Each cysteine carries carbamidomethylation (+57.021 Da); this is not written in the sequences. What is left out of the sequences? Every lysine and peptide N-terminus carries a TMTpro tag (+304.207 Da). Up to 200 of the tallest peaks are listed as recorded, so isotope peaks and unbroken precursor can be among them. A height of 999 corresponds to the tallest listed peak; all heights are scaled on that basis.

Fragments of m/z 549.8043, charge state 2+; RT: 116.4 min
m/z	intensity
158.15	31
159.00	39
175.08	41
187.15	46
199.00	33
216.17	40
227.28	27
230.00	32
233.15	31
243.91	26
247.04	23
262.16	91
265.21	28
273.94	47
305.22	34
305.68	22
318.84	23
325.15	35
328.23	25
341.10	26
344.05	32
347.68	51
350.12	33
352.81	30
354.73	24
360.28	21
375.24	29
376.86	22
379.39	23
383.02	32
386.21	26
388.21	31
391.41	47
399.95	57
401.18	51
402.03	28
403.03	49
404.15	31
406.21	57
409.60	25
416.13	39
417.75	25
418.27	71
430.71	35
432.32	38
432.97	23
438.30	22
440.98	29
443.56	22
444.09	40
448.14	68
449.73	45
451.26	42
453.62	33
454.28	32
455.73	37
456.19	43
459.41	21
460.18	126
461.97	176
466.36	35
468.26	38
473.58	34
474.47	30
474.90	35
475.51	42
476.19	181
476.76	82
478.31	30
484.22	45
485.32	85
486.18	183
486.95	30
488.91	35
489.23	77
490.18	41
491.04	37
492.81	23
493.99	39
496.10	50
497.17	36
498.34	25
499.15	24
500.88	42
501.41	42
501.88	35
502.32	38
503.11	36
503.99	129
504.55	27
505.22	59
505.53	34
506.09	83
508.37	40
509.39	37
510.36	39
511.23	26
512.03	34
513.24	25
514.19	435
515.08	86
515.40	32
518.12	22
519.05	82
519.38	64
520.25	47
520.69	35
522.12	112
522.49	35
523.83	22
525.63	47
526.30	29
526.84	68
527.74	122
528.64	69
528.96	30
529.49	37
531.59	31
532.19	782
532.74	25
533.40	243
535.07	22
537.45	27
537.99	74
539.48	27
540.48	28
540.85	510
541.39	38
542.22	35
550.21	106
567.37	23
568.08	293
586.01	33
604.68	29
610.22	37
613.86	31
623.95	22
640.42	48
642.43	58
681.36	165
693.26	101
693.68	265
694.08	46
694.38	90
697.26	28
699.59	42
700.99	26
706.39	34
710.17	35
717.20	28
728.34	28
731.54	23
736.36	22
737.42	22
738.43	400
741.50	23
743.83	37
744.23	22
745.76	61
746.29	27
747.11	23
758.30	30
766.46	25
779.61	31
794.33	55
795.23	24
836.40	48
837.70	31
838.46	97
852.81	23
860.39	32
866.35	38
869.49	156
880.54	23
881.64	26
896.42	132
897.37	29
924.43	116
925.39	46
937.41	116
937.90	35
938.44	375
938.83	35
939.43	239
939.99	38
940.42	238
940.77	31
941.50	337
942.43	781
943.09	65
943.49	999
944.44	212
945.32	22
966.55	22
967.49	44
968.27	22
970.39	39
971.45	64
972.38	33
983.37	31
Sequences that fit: {"TFGAGWR": "70%", "other": "30%"}
Precursor neutral mass: 1097.594 Da
Fragment assignments: {"175.08": "y1", "418.27": "y3", "540.85": "p-18^2", "681.36": "b4", "693.26": "y6", "738.43": "b5", "924.43": "b6", "925.39": "b6 iso1"}

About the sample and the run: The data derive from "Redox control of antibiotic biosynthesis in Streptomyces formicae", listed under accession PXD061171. Biological source: Streptomyces formicae. Recorded for this sample: material: whole-cell biomass; medium: SFM agar; time: 5 days growth. The digesting enzyme was trypsin. Note that the data were acquired on Orbitrap Eclipse with CID fragmentation. Expect fragment mass errors of up to 0.5 m/z.